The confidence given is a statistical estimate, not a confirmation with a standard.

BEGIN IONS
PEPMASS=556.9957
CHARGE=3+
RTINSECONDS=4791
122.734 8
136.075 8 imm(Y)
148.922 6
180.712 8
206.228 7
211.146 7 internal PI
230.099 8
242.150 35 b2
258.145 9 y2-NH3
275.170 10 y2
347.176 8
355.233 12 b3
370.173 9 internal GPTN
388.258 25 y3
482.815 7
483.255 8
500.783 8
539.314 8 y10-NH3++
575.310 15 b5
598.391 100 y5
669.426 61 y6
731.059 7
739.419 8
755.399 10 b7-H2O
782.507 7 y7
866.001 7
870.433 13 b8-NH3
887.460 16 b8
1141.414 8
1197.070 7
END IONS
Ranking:
1. LQLYGPTNIAPIIQK - 99%
Chemical formula: C78H129N19O21
Share of listed intensity explained: 77%
Protein: Copine 4 (Cpne4, A0ABK0LVU1)
Position in protein: 423-437
Organism: Rattus norvegicus
Precursor neutral mass: 1667.965 Da

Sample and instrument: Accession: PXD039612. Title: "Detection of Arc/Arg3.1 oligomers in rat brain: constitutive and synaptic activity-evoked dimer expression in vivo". The material is from Rattus norvegicus. Protease for the digest: trypsin. Instrument: Orbitrap Exploris 480; fragmentation: HCD.